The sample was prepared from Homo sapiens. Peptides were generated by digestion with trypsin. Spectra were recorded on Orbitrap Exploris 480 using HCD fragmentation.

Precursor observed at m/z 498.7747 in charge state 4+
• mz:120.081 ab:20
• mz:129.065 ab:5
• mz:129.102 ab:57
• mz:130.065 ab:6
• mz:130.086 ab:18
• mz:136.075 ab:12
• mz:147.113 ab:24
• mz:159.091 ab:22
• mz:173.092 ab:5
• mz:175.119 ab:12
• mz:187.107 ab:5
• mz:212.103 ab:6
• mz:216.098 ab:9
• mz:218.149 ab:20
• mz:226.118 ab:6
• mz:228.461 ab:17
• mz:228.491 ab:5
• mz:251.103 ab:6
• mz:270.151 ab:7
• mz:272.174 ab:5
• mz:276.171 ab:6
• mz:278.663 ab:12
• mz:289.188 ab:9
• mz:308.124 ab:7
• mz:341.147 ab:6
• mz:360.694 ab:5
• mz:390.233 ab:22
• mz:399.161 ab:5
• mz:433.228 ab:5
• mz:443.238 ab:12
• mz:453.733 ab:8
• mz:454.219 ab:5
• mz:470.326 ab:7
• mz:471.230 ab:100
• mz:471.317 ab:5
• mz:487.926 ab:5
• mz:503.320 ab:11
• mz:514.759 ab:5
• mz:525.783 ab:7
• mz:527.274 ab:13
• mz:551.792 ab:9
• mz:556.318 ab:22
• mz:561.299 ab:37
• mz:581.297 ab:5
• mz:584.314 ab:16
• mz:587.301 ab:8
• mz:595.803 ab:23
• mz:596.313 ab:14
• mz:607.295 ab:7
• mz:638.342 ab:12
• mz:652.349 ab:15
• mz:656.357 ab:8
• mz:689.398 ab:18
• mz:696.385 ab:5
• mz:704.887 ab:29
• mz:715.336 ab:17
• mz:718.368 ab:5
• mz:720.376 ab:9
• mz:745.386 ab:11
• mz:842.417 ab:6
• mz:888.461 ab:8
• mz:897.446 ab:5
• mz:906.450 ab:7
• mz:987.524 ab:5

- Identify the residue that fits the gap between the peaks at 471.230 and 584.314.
  Spacing 113.084 -> leucine or isoleucine (L/I), residue mass 113.084.

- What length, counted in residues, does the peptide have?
  17 residues in total.

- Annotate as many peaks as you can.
  147.113 = y1 +K, 218.149 = y2 +A, 289.188 = y3 +A, 390.233 = y4 +T, 503.320 = y5 +I, 689.398 = y6 +W, 656.357 = y11++, 704.887 = y12++ +P, 471.230 = b4, 584.314 = b5 +I, 897.446 = b8 +PTD, 527.274 = b9++ +R, 595.803 = b10++ +H, 652.349 = b11++ +I, 745.386 = b12++ +W, 129.102 = y1-H2O, 130.086 = y1-NH3, 187.107 = y4-NH3++, 443.238 = a4, 556.318 = a5, 173.092 = int(TA), 607.295 = int(PTDRH), 720.376 = int(PTDRHI), 159.091 = immonium W

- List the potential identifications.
  #1 ARENIPTDRHIWITAAK 0.99

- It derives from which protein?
  Pre-mRNA-processing factor 6 (PRPF6, O94906), residues 456 to 472.